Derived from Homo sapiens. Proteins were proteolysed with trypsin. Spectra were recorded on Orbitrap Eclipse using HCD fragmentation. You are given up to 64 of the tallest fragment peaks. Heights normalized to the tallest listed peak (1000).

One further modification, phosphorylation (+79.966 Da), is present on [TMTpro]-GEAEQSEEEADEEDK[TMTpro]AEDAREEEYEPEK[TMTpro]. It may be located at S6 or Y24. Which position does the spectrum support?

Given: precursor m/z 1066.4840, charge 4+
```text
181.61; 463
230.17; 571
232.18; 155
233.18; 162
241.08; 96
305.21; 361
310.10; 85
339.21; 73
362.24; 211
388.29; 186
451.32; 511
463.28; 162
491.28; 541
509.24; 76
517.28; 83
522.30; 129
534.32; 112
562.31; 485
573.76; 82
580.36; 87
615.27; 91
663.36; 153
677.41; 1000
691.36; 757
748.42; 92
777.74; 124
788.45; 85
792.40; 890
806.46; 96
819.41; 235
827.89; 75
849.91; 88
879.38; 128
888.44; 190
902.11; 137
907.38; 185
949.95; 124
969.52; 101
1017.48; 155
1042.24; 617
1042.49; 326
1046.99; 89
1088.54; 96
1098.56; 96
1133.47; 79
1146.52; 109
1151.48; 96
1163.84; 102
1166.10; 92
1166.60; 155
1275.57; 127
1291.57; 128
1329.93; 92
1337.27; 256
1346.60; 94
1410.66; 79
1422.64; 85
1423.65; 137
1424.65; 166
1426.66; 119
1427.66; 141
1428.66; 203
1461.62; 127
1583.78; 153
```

The site is S6, and the peptide is written [TMTpro]-GEAEQS[Phospho]EEEADEEDK[TMTpro]AEDAREEEYEPEK[TMTpro]. For y10^2 at 792.40, y17^3 at 902.11 and y10 at 1583.78, S6 gives a match and placement on Y24 gives none.

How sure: confident
Labelled peaks: whole tag (305.21), y3^2 (339.21), b1 (362.24), y1 (451.32), a2 (463.28), b2 (491.28), a3 (534.32), b3 (562.31), y2 (580.36), a4 (663.36), y3 (677.41), b4 (691.36), int. EDK[TMTpro]A (748.42), y14^3 (777.74), y4-18 (788.45), y10^2 (792.40), y4 (806.46), b5 (819.41), y11^2 (849.91), b6-98 (888.44), y17^3 (902.11), y13^2 (949.95), y5 (969.52), b7-98 (1017.48), y6 (1098.56), b8-98 (1146.52), y14^2 (1166.10), y14^2+i (1166.60), b9-98 (1275.57), b18-98^2 (1291.57), b10-98 (1346.60), b11-98 (1461.62), y10 (1583.78)